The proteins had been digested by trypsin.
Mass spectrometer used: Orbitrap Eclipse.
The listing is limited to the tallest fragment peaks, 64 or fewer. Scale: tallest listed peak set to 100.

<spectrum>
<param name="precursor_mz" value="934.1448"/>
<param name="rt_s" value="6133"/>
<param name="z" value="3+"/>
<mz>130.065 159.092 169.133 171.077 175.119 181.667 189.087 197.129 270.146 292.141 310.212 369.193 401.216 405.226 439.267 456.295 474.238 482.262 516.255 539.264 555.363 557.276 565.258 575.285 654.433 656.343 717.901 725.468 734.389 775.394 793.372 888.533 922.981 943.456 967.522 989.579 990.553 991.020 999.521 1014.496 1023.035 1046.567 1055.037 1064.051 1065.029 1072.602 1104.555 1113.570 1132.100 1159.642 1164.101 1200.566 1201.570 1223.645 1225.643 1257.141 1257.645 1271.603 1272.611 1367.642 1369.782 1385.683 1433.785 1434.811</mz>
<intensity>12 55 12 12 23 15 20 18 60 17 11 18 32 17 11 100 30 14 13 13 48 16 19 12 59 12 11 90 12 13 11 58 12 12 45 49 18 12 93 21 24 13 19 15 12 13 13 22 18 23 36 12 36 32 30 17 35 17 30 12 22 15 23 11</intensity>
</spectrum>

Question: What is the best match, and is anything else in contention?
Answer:
1. TSVWTVEPGHIC[+57.0215]PISM[+15.9949]TYAVVPALR | 0.99

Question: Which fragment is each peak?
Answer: imm W at 159.092, internal VP-CO at 169.133, b2-H2O at 171.077, y1 at 175.119, b2 at 189.087, internal VP at 197.129, b3-H2O at 270.146, internal PGH at 292.141, internal PGHI at 405.226, y4-NH3 at 439.267, y4 at 456.295, b4 at 474.238, y5 at 555.363, b5-H2O at 557.276, internal PGHIC[+57.0215] at 565.258, b5 at 575.285, y6 at 654.433, b6-H2O at 656.343, y7 at 725.468, y8 at 888.533, y18-CH4SO++ at 967.522, y9 at 989.579, y18++ at 999.521, y19-H2O++ at 1055.037, y19++ at 1064.051, y20++ at 1113.570, y21-CH4SO++ at 1132.100, y11-CH4SO at 1159.642, y21++ at 1164.101, y11 at 1223.645, y22++ at 1257.141, y22++ isotope at 1257.645, b12 at 1367.642, y13-CH4SO at 1369.782, y13 at 1433.785
Further peaks fit a co-eluting peptide: LGDPVLAWADIQADPER/2 at m/z 933.47, with y3 at 401.216, b5 at 482.262, y8 at 943.456, y10 at 1200.566, y11 at 1271.603